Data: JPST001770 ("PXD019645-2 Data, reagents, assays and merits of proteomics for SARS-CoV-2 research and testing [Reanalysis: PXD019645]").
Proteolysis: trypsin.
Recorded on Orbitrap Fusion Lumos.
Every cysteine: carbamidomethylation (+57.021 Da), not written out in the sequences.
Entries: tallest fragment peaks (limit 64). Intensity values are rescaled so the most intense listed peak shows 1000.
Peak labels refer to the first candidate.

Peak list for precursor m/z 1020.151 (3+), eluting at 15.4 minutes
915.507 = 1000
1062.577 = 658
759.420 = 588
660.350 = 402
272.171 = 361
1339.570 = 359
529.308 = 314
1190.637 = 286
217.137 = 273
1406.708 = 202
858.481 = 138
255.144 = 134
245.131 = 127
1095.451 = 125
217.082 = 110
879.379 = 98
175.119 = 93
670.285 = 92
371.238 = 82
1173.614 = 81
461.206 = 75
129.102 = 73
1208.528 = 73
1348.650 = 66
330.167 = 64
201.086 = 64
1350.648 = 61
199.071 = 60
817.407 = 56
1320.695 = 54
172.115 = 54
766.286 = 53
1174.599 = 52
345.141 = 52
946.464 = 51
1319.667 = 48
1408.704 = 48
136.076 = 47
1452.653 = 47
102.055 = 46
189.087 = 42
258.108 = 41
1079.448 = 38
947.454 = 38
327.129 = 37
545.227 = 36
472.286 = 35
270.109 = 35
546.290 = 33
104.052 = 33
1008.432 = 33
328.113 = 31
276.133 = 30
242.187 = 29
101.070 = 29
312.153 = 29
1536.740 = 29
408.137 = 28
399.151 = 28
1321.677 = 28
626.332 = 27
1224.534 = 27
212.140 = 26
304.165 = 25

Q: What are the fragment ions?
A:
101.070: immonium Q
102.055: immonium E
104.052: immonium M
136.076: immonium Y
175.119: y(1)
189.087: int. SE-CO
199.071: int. SE-H2O
201.086: int. AE
217.082: int. SE
217.137: a(2)
242.187: int. LK
245.131: b(2)
255.144: y(2)-NH3
258.108: int. EQ
272.171: y(2)
276.133: int. QF
304.165: a(3)
312.153: int. LSE-H2O
327.129: int. SEQ-H2O
330.167: int. LSE
345.141: int. SEQ
371.238: y(3)
408.137: int. DEY
461.206: b(4)
472.286: y(4)
529.308: y(5)
660.350: y(6)
670.285: b(11)^2
759.420: y(7)
817.407: b(7)
858.481: y(8)
915.507: y(9)
946.464: b(8)
1062.577: y(10)
1173.614: y(11)-NH3
1190.637: y(11)
1224.534: b(10)
1319.667: y(12)
1339.570: b(11)
1406.708: y(13)
1452.653: b(12)

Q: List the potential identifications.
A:
1) MLSELKDEYDDLAESEQFGVVMGTVPR, 0.99

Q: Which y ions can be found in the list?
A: y1, y2, y3, y4, y5, y6, y7, y8, y9, y10, y11, y12 and y13.

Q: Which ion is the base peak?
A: Peak at m/z 915.507, assigned y(9): the last 9 residues (GVVMGTVPR), charge 1+.

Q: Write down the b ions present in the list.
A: b2, b4, b7, b8, b10, b11 and b12.